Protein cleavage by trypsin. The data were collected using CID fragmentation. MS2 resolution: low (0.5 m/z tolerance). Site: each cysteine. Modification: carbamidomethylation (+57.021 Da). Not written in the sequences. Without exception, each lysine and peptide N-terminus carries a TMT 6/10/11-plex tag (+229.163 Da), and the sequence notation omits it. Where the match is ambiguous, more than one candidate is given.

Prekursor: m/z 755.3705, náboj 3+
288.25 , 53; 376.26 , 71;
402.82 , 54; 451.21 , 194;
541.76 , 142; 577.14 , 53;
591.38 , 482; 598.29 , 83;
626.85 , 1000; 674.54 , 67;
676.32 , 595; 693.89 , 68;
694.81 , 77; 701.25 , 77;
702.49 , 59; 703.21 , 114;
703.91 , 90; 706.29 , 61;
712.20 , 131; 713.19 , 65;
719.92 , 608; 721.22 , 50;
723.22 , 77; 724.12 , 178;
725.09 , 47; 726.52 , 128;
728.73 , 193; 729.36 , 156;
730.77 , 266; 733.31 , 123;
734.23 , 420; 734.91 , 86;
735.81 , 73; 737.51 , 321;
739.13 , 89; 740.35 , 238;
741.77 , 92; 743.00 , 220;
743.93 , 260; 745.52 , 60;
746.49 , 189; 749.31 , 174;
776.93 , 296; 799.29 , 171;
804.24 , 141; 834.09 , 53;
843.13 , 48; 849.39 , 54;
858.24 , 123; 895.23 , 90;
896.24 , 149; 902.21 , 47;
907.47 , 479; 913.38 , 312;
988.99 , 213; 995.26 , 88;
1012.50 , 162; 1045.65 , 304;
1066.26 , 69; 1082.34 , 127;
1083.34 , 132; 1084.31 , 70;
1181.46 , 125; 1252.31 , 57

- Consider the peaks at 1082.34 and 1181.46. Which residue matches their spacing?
  Observed difference: 99.12. Matching residue: valine (V). Residue mass: 99.07.

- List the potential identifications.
  GQGCTAYDVAVNSNFYLR (prob. 0.99)

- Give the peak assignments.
  626.85 is b10^2; 676.32 is b11^2; 591.38 is b9^2; 907.47 is b15^2; 913.38 is y7; 1045.65 is b17^2; 776.93 is b13^2; 730.77 is y12^2; 988.99 is b16^2; 451.21 is y3; 749.31 is parent-18^3; 799.29 is y6; 1012.50 is y8; 804.24 is b6; 1083.34 is y9; 712.20 is y5; 1082.34 is b8; 1181.46 is b9; 733.31 is b5 or b12^2; 598.29 is y4; 1084.31 is y9+i; 713.19 is y5+i; 288.25 is y2; 834.09 is b14^2

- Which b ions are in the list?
  b6, b8, b9, b10, b11, b13, b14, b15, b16 and b17.

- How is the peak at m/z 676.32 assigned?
  m/z 676.32 is assigned as b11^2, that is, the first 11 residues (GQGCTAYDVAV), charge 2+.

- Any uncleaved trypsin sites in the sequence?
  No site was missed.

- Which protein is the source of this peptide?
  PIH1 domain-containing protein 1 (Pih1d1, Q9CQJ2), residues 114 to 131.